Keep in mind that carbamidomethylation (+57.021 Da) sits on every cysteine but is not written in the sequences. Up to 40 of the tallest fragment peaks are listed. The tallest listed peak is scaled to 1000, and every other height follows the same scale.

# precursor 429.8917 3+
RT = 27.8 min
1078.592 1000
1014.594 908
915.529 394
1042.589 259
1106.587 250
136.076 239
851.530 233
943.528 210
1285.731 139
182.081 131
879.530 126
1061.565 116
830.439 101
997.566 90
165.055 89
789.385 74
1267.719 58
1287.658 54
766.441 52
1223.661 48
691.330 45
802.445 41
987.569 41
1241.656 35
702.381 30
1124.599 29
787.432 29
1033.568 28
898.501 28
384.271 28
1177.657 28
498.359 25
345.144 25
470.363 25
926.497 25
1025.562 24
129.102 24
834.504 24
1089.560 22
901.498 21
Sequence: RM[+15.9949]NKRQLYY, very strong
PTMs: oxidation on M2; Formula: C56H90N18O15S; Calculated monoisotopic mass: 1286.6554 Da; Intensity explained: 57%; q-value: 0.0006; Protein's organism: Homo sapiens
Interpreted peaks: 182.081 is y1+ | 345.144 is y2+ | 702.381 is b5+ | 830.439 is b6+ | 943.528 is b7+ | 1106.587 is b8+ | 766.441 is b6-CH4SO+ | 879.530 is b7-CH4SO+ | 926.497 is b7-NH3+ | 1042.589 is b8-CH4SO+ | 1089.560 is b8-NH3+ | 802.445 is a6+ | 915.529 is a7+ | 1078.592 is a8+ | 1287.658 is p+ | 136.076 is Y immonium

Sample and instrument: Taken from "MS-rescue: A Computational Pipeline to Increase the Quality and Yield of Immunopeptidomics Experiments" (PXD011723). Species sampled: Homo sapiens. Note that the peptides were measured with no protease digestion. Source instrument: Orbitrap Fusion Lumos.